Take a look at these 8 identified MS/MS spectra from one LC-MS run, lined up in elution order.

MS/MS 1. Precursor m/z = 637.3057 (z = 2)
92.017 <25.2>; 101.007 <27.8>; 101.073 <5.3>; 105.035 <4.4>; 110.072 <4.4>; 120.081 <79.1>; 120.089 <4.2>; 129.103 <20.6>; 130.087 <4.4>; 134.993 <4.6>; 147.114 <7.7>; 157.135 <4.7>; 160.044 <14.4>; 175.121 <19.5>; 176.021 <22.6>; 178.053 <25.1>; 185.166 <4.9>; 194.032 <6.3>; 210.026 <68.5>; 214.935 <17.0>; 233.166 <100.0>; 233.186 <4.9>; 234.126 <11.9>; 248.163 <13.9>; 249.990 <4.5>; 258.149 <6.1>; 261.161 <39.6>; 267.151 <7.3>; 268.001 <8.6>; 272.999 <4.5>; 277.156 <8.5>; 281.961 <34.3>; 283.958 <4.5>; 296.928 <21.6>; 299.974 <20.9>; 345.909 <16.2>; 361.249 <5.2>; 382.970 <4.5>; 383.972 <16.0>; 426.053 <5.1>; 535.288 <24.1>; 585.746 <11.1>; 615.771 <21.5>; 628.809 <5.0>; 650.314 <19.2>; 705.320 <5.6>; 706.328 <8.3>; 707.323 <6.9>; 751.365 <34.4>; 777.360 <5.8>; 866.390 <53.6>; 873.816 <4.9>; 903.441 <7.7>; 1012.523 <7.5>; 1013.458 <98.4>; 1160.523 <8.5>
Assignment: IFFDTDSSSVR (confidence 0.99)
Matched peaks:
175.121,y(1)
535.288,y(5)
650.314,y(6)
751.365,y(7)
866.390,y(8)
1013.458,y(9)
1160.523,y(10)
261.161,b(2)
233.166,a(2)
120.081,F immonium

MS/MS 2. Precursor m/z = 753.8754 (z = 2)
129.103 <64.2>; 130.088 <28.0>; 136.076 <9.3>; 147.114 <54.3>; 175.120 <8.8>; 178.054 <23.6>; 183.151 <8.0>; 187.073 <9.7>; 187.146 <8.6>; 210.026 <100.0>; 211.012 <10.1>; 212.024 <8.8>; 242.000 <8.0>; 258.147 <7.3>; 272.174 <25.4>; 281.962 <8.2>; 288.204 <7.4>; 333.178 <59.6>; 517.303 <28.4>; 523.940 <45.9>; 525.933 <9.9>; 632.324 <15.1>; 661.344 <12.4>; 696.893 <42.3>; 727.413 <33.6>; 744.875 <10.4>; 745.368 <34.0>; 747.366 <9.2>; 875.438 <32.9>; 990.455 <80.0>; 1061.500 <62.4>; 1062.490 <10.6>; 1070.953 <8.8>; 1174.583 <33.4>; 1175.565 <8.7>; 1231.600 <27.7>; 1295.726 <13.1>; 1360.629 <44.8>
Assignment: RVFEEVDDALGEK (confidence 0.99)
Matched peaks:
147.114,y(1)
333.178,y(3)
517.303,y(5)
632.324,y(6)
747.366,y(7)
661.344,b(5)
875.438,b(7)
990.455,b(8)
1061.500,b(9)
1174.583,b(10)
1231.600,b(11)
1360.629,b(12)
129.103,y(1)-H2O
130.088,y(1)-NH3
258.147,y(2)-H2O
744.875,parent-H2O²⁺
745.368,parent-NH3²⁺
187.073,int. DA

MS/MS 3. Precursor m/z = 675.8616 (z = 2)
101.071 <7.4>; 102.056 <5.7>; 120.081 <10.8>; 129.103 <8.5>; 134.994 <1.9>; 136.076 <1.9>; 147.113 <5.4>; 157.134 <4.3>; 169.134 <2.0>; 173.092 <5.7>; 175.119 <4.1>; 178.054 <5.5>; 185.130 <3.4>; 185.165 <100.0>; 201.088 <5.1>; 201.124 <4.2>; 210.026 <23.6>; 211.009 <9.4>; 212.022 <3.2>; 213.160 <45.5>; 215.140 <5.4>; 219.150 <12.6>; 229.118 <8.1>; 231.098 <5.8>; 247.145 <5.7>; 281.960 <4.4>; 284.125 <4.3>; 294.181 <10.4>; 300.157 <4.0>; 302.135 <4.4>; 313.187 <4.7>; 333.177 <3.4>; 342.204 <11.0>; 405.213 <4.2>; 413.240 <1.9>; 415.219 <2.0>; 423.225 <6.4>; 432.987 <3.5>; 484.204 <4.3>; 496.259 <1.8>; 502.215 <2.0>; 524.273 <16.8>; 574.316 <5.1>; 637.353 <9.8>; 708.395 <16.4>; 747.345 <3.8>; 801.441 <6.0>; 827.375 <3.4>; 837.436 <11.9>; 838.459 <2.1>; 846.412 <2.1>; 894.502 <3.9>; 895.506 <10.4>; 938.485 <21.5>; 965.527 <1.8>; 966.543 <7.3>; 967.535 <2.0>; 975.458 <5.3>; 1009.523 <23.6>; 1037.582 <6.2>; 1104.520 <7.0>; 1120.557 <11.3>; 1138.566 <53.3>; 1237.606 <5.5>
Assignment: LVEATEALTEFK (confidence 0.99)
Matched peaks:
147.113,y(1)
294.181,y(2)
423.225,y(3)
524.273,y(4)
637.353,y(5)
708.395,y(6)
837.436,y(7)
938.485,y(8)
1009.523,y(9)
1138.566,y(10)
213.160,b(2)
342.204,b(3)
413.240,b(4)
129.103,y(1)-H2O
405.213,y(3)-H2O
496.259,y(9)-H2O²⁺
1120.557,y(10)-H2O
185.165,a(2)
157.134,int. AL-CO
173.092,int. AT
185.130,int. AL
201.088,int. EA
201.124,int. VE-CO
215.140,int. LT
229.118,int. VE
231.098,int. TE
284.125,int. EAT-H2O
300.157,int. VEA
302.135,int. EAT
415.219,int. TEAL
102.056,E immonium
120.081,F immonium

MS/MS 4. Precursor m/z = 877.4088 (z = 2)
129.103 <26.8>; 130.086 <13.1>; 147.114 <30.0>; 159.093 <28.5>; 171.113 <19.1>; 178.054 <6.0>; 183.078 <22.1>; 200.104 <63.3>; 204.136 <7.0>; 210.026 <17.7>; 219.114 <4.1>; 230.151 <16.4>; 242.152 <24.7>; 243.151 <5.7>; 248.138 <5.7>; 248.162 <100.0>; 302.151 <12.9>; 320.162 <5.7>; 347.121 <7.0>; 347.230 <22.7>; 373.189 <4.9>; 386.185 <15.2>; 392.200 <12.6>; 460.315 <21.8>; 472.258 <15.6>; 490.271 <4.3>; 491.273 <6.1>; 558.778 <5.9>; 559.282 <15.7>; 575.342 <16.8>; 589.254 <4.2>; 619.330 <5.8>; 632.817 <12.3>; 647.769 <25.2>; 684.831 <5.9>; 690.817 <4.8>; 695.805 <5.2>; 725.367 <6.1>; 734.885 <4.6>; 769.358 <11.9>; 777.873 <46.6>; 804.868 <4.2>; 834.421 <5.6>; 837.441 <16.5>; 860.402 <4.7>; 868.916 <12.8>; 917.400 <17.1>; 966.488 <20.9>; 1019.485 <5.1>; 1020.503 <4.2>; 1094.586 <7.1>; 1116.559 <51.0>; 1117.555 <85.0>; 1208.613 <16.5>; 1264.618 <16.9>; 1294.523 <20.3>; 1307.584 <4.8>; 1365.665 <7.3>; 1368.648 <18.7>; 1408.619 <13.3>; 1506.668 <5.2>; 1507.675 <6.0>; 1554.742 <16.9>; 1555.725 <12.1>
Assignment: AQWC[+57.0215]NKEFDDLVTK (confidence 0.90)
Matched peaks:
147.114,y(1)
248.162,y(2)
347.230,y(3)
460.315,y(4)
575.342,y(5)
837.441,y(7)
966.488,y(8)
1094.586,y(9)
1208.613,y(10)
1368.648,y(11)
684.831,y(11)²⁺
1554.742,y(12)
777.873,y(12)²⁺
200.104,b(2)
386.185,b(3)
917.400,b(7)
1294.523,b(10)
647.769,b(10)²⁺
1506.668,b(12)
129.103,y(1)-H2O
130.086,y(1)-NH3
230.151,y(2)-H2O
769.358,y(12)-NH3²⁺
183.078,b(2)-NH3
868.916,parent-NH3²⁺
347.121,int. WC[+57.0215]
589.254,int. WC[+57.0215]NK
159.093,W immonium
1507.675,b(12) iso1
Another precursor seems to contribute: AVAFTFPGQGSQAVGMGK [z=2] - b(2) 171.113, y(2) 204.136, b(3) 242.152, y(4) 392.200, b(5) 490.271, y(9) 834.421, y(12) 1116.559

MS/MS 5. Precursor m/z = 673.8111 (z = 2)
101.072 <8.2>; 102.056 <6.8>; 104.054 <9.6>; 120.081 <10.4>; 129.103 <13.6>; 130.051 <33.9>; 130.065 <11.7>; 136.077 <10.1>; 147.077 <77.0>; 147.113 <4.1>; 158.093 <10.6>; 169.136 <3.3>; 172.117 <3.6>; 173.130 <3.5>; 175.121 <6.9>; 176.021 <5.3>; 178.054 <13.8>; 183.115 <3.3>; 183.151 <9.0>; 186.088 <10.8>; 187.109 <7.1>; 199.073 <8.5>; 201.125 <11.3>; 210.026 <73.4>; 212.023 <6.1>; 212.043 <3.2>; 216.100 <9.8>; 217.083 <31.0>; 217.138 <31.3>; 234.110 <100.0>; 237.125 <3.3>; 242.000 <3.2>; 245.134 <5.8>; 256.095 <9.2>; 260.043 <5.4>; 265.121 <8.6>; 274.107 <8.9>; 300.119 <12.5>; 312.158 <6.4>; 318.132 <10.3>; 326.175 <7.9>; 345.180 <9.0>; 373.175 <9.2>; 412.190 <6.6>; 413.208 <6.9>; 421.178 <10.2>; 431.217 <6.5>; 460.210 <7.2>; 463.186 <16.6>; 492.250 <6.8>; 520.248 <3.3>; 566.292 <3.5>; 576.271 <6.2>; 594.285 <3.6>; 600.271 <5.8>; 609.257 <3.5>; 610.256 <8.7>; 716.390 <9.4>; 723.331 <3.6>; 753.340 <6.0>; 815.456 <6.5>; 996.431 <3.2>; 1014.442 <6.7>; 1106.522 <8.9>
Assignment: ISETYFGTDVSQ (confidence 0.99)
Matched peaks:
147.077,y(1)
234.110,y(2)
753.340,y(7)
201.125,b(2)
431.217,b(4)
594.285,b(5)
1014.442,b(9)
130.051,y(1)-NH3
216.100,y(2)-H2O
217.083,y(2)-NH3
183.115,b(2)-H2O
312.158,b(3)-H2O
413.208,b(4)-H2O
576.271,b(5)-H2O
723.331,b(6)-H2O
996.431,b(9)-H2O
173.130,a(2)
187.109,int. VS
237.125,int. TY-CO
256.095,int. GTD-H2O
265.121,int. TY
274.107,int. GTD
300.119,int. SET-H2O
318.132,int. SET
373.175,int. GTDV
412.190,int. TYF
101.072,Q immonium
102.056,E immonium
120.081,F immonium
136.077,Y immonium

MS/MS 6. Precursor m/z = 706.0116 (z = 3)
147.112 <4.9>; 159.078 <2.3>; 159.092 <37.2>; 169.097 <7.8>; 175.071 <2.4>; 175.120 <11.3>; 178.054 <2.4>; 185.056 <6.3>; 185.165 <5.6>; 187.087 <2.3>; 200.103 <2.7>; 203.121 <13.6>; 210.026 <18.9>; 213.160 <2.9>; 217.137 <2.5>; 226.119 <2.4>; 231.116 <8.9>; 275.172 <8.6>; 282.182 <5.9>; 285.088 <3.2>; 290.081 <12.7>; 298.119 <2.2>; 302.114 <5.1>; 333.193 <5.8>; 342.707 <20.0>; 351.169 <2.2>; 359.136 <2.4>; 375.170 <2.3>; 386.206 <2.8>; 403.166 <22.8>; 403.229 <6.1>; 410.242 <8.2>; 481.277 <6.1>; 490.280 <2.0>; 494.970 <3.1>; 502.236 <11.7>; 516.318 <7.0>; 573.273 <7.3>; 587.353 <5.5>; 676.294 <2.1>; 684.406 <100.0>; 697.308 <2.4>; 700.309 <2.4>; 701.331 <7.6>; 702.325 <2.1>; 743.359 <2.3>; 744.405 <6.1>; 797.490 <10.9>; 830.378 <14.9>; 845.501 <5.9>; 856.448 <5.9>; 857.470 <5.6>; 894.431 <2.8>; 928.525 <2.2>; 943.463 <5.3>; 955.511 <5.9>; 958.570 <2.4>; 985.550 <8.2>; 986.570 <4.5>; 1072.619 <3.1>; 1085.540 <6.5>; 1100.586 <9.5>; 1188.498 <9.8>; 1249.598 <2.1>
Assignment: C[+57.0215]EIVAQEWDGMIPALQAGK (confidence 0.99)
Matched peaks:
147.112,y(1)
275.172,y(3)
403.229,y(4)
516.318,y(5)
587.353,y(6)
684.406,y(7)
342.707,y(7)²⁺
797.490,y(8)
928.525,y(9)
985.550,y(10)
1100.586,y(11)
290.081,b(2)
403.166,b(3)
502.236,b(4)
573.273,b(5)
701.331,b(6)
830.378,b(7)
1188.498,b(10)
386.206,y(4)-NH3
375.170,a(3)
169.097,int. PA
185.165,int. IV-CO
200.103,int. AQ
213.160,int. IV
282.182,int. IPA
302.114,int. WD
359.136,int. WDG
410.242,int. PALQ
481.277,int. PALQA
159.092,W immonium

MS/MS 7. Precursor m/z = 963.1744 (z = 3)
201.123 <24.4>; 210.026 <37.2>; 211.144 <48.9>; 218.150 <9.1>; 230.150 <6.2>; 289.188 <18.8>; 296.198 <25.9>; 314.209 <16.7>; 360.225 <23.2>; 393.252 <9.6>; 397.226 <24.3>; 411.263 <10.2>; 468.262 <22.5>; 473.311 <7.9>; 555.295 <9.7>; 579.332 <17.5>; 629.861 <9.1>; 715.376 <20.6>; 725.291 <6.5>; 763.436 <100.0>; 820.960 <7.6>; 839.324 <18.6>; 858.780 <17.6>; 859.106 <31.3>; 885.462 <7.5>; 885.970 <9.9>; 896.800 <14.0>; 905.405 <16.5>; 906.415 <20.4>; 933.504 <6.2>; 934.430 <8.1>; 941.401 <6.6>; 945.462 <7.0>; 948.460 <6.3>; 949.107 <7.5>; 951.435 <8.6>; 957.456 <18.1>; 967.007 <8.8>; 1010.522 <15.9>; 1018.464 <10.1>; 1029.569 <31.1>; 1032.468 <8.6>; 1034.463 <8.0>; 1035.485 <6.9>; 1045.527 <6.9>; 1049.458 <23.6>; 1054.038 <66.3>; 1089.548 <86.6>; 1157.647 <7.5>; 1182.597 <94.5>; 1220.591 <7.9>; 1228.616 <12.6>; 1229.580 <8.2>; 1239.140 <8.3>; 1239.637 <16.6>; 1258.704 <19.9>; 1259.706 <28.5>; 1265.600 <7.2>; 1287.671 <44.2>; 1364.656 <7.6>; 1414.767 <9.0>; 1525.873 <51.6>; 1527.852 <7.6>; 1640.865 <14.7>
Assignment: LSLPIWASSYEDPAVTKGQEELIAAAK (confidence 0.99)
Matched peaks:
218.150,y(2)
289.188,y(3)
360.225,y(4)
473.311,y(5)
1029.569,y(10)
1157.647,y(11)
579.332,y(11)²⁺
1258.704,y(12)
629.861,y(12)²⁺
1525.873,y(15)
763.436,y(15)²⁺
1640.865,y(16)
820.960,y(16)²⁺
885.462,y(17)²⁺
967.007,y(18)²⁺
1010.522,y(19)²⁺
1054.038,y(20)²⁺
1089.548,y(21)²⁺
1182.597,y(22)²⁺
1239.140,y(23)²⁺
1287.671,y(24)²⁺
858.780,y(24)³⁺
201.123,b(2)
314.209,b(3)
411.263,b(4)
1045.527,y(20)-NH3²⁺
296.198,b(3)-H2O
393.252,b(4)-H2O
211.144,int. LP
230.150,int. TK
397.226,int. PIW
468.262,int. PIWA
555.295,int. PIWAS
885.970,y(17)²⁺ iso1
1239.637,y(23)²⁺ iso1
1259.706,y(12) iso1

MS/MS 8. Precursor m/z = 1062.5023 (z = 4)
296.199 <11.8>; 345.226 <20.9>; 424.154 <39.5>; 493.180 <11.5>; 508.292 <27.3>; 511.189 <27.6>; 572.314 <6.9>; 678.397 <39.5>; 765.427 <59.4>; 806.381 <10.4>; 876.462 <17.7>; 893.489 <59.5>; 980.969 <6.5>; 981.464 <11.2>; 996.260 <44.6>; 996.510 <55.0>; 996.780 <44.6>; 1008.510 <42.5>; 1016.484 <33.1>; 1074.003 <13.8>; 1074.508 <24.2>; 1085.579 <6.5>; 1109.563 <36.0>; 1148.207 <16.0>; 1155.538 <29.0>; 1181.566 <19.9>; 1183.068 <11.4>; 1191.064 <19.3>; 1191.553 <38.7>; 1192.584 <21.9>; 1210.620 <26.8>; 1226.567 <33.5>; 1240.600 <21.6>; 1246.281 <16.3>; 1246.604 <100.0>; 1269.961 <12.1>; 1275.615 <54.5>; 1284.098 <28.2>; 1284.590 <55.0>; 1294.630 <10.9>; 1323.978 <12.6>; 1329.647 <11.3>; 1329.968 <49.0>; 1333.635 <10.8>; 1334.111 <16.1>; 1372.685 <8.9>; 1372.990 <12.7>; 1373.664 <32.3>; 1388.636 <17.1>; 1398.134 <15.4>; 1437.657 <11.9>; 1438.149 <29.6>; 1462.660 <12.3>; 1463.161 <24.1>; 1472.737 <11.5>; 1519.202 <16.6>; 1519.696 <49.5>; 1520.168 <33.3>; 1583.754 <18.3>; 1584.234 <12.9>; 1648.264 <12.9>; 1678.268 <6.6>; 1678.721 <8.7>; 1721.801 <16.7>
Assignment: MEYSPVVFEKLEEVDAAYDAGRC[+57.0215]DVYTTDQSGLYGIR (confidence 0.90)
Matched peaks:
345.226,y(3)
508.292,y(4)
678.397,y(6)
765.427,y(7)
893.489,y(8)
1008.510,y(9)
1109.563,y(10)
1210.620,y(11)
1373.664,y(12)
1472.737,y(13)
980.969,y(17)²⁺
1016.484,y(18)²⁺
1074.003,y(19)²⁺
1155.538,y(20)²⁺
1191.064,y(21)²⁺
1226.567,y(22)²⁺
1284.098,y(23)²⁺
1333.635,y(24)²⁺
1398.134,y(25)²⁺
1462.660,y(26)²⁺
1246.281,y(33)³⁺
1329.647,y(35)³⁺
424.154,b(3)
511.189,b(4)
806.381,b(7)
1437.657,b(25)²⁺
1519.202,b(26)²⁺
876.462,y(8)-NH3
493.180,b(4)-H2O
1192.584,b(10)-H2O
296.199,int. PVV
572.314,int. PVVFE
981.464,y(17)²⁺ iso1
1074.508,y(19)²⁺ iso1
1284.590,y(23)²⁺ iso1
1438.149,b(25)²⁺ iso1
1463.161,y(26)²⁺ iso1
1519.696,b(26)²⁺ iso1

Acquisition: Proteins were cut into peptides with trypsin. The peptides were measured on Q Exactive.